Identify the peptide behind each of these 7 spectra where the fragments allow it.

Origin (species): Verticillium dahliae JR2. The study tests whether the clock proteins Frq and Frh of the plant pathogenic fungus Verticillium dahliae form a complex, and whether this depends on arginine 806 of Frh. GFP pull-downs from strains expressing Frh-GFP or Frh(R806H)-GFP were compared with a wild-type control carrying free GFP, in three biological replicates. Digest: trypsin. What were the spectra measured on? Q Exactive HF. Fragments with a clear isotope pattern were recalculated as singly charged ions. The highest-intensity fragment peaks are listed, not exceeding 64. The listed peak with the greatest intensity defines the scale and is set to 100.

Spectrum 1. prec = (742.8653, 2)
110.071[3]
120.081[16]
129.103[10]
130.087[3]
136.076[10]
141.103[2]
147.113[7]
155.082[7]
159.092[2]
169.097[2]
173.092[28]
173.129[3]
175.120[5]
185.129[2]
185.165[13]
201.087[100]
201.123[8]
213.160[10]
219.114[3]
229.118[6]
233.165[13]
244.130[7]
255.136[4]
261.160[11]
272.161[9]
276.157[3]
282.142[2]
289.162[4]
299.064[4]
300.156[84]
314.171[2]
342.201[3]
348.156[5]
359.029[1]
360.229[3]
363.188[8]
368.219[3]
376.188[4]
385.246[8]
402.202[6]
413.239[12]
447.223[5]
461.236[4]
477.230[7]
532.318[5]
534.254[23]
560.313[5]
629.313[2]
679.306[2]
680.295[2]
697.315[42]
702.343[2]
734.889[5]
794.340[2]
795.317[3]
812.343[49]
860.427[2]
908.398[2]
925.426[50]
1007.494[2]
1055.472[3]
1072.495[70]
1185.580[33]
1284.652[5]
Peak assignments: 147.113: y1 | 276.157: y2 | 363.188: y3 | 477.230: y4 | 534.254: y5 | 697.315: y6 | 812.343: y7 | 925.426: y8 | 1072.495: y9 | 1185.580: y10 | 1284.652: y11 | 201.087: b2 | 300.156: b3 | 413.239: b4 | 560.313: b5 | 129.103: y1-H2O | 130.087: y1-NH3 | 679.306: y6-H2O | 680.295: y6-NH3 | 795.317: y7-NH3 | 908.398: y8-NH3 | 1055.472: y9-NH3 | 282.142: b3-H2O | 173.092: a2 | 272.161: a3 | 385.246: a4 | 185.165: int(VL-CO) | 201.123: int(EV-CO) | 213.160: int(VL) | 229.118: int(EV) | 233.165: int(LF-CO) | 261.160: int(LF) | 342.201: int(EVL) | 360.229: int(VLF) | 376.188: int(FID) | 120.081: immonium F | 136.076: immonium Y
Shortlist:
* AEVLFIDYGNSEK (99%)

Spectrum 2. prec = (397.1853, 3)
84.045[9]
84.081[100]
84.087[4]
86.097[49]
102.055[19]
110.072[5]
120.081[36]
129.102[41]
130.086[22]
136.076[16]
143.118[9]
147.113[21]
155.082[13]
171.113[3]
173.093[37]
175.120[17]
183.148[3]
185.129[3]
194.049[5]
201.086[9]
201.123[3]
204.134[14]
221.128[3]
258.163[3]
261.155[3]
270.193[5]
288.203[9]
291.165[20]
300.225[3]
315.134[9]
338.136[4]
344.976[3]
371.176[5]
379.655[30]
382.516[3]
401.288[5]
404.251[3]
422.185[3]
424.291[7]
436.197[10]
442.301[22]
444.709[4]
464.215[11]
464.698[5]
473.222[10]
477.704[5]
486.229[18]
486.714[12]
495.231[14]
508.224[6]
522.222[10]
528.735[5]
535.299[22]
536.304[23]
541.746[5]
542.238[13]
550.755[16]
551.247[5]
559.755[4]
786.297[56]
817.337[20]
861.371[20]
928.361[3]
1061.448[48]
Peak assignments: 147.113: y1 | 204.134: y2 | 291.165: y3 | 404.251: y4 | 371.176: y7 2+ | 444.709: y8 2+ | 495.231: y9 2+ | 559.755: y10 2+ | 201.086: b2 | 786.297: b7 | 129.102: y1-H2O | 130.086: y1-NH3 | 436.197: y8-NH3 2+ | 486.229: y9-H2O 2+ | 550.755: y10-H2O 2+ | 551.247: y10-NH3 2+ | 173.093: a2 | 84.045: immonium E-H2O | 84.081: immonium K-NH3 | 86.097: immonium L/I | 102.055: immonium E | 120.081: immonium F
Shortlist:
* AETFVAEISGK and a calcium ion in place of two protons (+37.947 Da), position not fixed by the fragments (90%)

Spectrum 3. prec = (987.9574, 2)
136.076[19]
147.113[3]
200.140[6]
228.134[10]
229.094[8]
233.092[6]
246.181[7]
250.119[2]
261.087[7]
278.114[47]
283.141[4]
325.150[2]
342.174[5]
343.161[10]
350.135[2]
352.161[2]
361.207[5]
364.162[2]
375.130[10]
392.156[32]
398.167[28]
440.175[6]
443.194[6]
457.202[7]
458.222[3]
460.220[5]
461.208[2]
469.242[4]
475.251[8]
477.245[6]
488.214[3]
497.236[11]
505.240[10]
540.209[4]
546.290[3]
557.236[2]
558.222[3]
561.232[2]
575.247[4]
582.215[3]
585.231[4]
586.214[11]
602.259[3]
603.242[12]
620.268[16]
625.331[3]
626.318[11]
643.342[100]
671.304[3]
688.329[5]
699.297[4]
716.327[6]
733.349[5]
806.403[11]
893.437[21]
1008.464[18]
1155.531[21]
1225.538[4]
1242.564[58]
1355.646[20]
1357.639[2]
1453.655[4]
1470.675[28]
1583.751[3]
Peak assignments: 147.113: y1 | 246.181: y2 | 361.207: y3 | 475.251: y4 | 546.290: y5 | 643.342: y6 | 806.403: y7 | 893.437: y8 | 1008.464: y9 | 1155.531: y10 | 1242.564: y11 | 1355.646: y12 | 1470.675: y13 | 1583.751: y14 | 278.114: b2 | 392.156: b3 | 505.240: b4 | 620.268: b5 | 733.349: b6 | 458.222: y4-NH3 | 625.331: y6-H2O | 626.318: y6-NH3 | 1225.538: y11-NH3 | 1453.655: y13-NH3 | 261.087: b2-NH3 | 375.130: b3-NH3 | 488.214: b4-NH3 | 602.259: b5-H2O | 603.242: b5-NH3 | 716.327: b6-NH3 | 250.119: a2 | 364.162: a3 | 477.245: a4 | 200.140: int(NL-CO) | 228.134: int(NL) | 229.094: int(NN) | 283.141: int(PAN) | 343.161: int(NLD) | 350.135: int(SFD) | 398.167: int(PAND) | 457.202: int(NNLD) | 497.236: int(PANDV) | 136.076: immonium Y
Shortlist:
* YNNLDISFDSYPANDVK (99%)

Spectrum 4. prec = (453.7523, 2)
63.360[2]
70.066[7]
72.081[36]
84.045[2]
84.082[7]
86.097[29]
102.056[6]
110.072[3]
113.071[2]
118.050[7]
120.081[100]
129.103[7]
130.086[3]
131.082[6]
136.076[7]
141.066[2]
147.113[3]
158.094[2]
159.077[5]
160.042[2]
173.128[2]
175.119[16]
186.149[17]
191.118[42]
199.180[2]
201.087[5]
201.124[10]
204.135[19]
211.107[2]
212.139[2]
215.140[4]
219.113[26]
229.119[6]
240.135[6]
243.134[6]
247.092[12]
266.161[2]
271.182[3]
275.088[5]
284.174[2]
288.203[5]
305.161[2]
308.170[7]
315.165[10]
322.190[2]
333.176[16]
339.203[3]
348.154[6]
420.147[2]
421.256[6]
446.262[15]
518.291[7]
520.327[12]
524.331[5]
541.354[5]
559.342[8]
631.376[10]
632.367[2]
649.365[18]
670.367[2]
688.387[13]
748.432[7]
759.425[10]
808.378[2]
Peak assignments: 147.113: y1 | 333.176: y2 | 446.262: y3 | 559.342: y4 | 688.387: y5 | 759.425: y6 | 219.113: b2 | 348.154: b3 | 129.103: y1-H2O | 130.086: y1-NH3 | 315.165: y2-H2O | 191.118: a2 | 201.087: int(AE) | 215.140: int(EL-CO) | 243.134: int(EL) | 84.045: immonium E-H2O | 84.082: immonium K-NH3 | 86.097: immonium L/I | 102.056: immonium E | 120.081: immonium F
Shortlist:
* FAELLE[+57.0215]K (75%)
* another sequence or form (25%)

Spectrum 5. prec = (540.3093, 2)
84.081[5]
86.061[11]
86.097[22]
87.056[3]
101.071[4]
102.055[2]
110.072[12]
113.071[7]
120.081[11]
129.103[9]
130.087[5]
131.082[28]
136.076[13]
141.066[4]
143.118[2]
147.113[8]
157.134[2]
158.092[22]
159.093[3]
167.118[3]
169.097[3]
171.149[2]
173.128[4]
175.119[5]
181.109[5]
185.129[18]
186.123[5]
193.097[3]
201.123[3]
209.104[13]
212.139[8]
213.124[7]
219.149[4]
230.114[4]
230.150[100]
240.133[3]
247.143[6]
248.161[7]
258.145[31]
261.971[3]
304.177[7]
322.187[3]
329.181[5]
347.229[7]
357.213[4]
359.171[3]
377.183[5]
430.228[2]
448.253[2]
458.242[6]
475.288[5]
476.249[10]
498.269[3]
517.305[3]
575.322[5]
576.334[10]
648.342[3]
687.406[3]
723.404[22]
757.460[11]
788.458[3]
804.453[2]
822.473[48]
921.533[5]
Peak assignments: 147.113: y1 | 248.161: y2 | 347.229: y3 | 475.288: y4 | 576.334: y5 | 723.404: y6 | 822.473: y7 | 921.533: y8 | 258.145: b2 | 357.213: b3 | 129.103: y1-H2O | 130.087: y1-NH3 | 240.133: b2-H2O | 131.082: a1 | 230.150: a2 | 173.128: int(VT-CO) | 201.123: int(VT) | 219.149: int(VF-CO) | 230.114: int(TQ) | 247.143: int(VF) | 329.181: int(TQV) | 359.171: int(FTQ-H2O) | 377.183: int(FTQ) | 430.228: int(TQVT) | 476.249: int(VFTQ) | 84.081: immonium K-NH3 | 101.071: immonium Q | 120.081: immonium F
Shortlist:
* [+57.0215]-TVVFTQVTK (75%)
* another sequence or form (25%)

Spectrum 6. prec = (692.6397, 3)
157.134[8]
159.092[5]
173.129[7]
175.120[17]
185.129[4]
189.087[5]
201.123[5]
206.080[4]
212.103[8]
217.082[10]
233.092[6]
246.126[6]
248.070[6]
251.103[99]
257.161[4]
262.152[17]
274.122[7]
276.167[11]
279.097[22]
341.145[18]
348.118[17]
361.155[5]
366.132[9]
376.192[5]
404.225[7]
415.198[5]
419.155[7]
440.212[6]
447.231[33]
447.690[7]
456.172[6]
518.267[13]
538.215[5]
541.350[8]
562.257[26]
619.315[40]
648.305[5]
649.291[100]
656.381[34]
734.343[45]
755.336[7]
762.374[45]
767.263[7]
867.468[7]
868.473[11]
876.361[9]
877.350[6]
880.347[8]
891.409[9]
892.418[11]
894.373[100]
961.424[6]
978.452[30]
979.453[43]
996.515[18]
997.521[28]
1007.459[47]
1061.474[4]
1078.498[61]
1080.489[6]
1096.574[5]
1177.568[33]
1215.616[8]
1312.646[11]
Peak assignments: 175.120: y1 | 276.167: y2 | 404.225: y3 | 518.267: y4 | 619.315: y5 | 734.343: y6 | 894.373: y7 | 447.690: y7 2+ | 1007.459: y8 | 1078.498: y9 | 1177.568: y10 | 279.097: b2 | 366.132: b3 | 538.215: b5 | 876.361: y7-H2O | 877.350: y7-NH3 | 1061.474: y9-NH3 | 348.118: b3-H2O | 419.155: b4-H2O | 767.263: b7-H2O | 880.347: b8-H2O | 251.103: a2 | 157.134: int(AL-CO) | 185.129: int(AL) | 189.087: int(TS) | 217.082: int(DT) | 246.126: int(C[+57.0215]I-CO) | 248.070: int(SC[+57.0215]) | 274.122: int(C[+57.0215]I) | 361.155: int(SC[+57.0215]I)
Shortlist:
* DYSATSC[+57.0215]IVALC[+57.0215]DTNQTR with an M+1 precursor (90%)

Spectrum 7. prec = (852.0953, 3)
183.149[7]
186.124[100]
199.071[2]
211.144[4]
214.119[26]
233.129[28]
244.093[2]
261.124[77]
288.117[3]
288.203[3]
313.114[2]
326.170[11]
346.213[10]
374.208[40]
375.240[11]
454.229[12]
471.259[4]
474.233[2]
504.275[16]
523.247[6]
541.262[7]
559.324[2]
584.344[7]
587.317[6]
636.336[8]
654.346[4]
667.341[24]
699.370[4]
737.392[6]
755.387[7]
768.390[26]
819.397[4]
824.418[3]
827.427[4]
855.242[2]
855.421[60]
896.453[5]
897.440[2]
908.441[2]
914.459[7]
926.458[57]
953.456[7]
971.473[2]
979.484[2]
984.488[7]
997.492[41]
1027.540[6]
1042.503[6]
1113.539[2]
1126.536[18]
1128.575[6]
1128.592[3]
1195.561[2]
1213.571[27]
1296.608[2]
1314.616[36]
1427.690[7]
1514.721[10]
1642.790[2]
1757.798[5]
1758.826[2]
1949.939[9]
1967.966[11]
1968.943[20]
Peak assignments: 288.203: y2 | 375.240: y3 | 504.275: y4 | 667.341: y5 | 768.390: y6 | 855.421: y7 | 926.458: y8 | 997.492: y9 | 1126.536: y10 | 1213.571: y11 | 1314.616: y12 | 1427.690: y13 | 1514.721: y14 | 1642.790: y15 | 1757.798: y16 | 1967.966: y18 | 984.488: y18 2+ | 214.119: b2 | 474.233: b4 | 587.317: b5 | 908.441: y8-H2O | 979.484: y9-H2O | 1195.561: y11-H2O | 1296.608: y12-H2O | 1949.939: y18-H2O | 1113.539: y20-H2O 2+ | 186.124: a2 | 559.324: a5 | 183.149: int(IP-CO) | 211.144: int(IP) | 233.129: int(PY-CO) | 244.093: int(DQ) | 261.124: int(PY) | 288.117: int(SEA) | 326.170: int(PID) | 374.208: int(PYI) | 454.229: int(PIDQ) | 471.259: int(PYIP) | 541.262: int(PIDQS) | 584.344: int(PYIPI) | 654.346: int(PIDQSL) | 699.370: int(PYIPID)
Shortlist:
* [+57.0215]-GVPYIPIDQSLTSEAASTYESIR (65%)
* another sequence or form (35%)